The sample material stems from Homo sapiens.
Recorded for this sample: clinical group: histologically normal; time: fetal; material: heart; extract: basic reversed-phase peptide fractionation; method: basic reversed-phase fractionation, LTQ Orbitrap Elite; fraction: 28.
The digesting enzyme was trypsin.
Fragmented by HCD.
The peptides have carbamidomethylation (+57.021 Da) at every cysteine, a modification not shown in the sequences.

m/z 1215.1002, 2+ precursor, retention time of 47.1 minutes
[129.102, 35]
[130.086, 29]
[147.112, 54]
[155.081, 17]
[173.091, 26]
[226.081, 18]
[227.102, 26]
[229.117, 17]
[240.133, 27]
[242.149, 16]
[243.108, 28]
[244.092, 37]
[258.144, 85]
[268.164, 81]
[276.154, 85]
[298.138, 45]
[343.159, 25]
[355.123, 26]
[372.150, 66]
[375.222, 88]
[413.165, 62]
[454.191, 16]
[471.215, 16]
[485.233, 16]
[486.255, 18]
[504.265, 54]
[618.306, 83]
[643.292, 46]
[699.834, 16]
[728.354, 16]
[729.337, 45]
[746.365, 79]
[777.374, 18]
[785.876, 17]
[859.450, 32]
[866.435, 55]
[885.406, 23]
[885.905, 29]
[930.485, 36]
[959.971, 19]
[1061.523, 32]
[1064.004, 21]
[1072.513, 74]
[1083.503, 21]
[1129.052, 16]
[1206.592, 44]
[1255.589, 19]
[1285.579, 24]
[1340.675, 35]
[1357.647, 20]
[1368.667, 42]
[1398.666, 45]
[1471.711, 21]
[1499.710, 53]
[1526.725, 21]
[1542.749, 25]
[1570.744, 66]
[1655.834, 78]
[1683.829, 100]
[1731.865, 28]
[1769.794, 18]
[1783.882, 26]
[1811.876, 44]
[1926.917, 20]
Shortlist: {"ATLPEADGERQSIMAIQNEVEK": 0.99}
Molecular formula: C101H169N29O38S
Monoisotopic mass: 2428.1904 Da
Protein's organism: Homo sapiens
Order not fixed by the main ion series: A1-T2, P4-D7, G8-S12
What each peak is: 1683.829 (b16); 375.222 (y3); 276.154 (y2); 258.144 (y2-H2O); 618.306 (y5); 268.164 (b3-H2O); 746.365 (y6); 1655.834 (a16); 1072.513 (y19++); 372.150 (int QNE); 1570.744 (b15); 413.165 (int PEAD); 866.435 (y15++); 147.112 (y1); 504.265 (y4); 1499.710 (b14); 729.337 (y6-NH3); 298.138 (int PEA); 1206.592 (p-NH3++); 1811.876 (b17); 1368.667 (b13); 244.092 (int NE); 930.485 (y8); 1340.675 (a13); 129.102 (y1-H2O); 1061.523 (y9); 859.450 (y7); 130.086 (y1-NH3); 243.108 (int QN); 1731.865 (y15); 1783.882 (a17); 173.091 (b2); 227.102 (int PE); 1542.749 (a15); 343.159 (int NEV); 1471.711 (a14); 1064.004 (y19-NH3++); 1255.589 (b12); 486.255 (y4-H2O); 226.081 (int NE-H2O); 155.081 (b2-H2O); 229.117 (int EV); 785.876 (b15++); 471.215 (int QNEV); 485.233 (int IQNE); 1129.052 (y20++); 728.354 (y6-H2O); 242.149 (int IQ)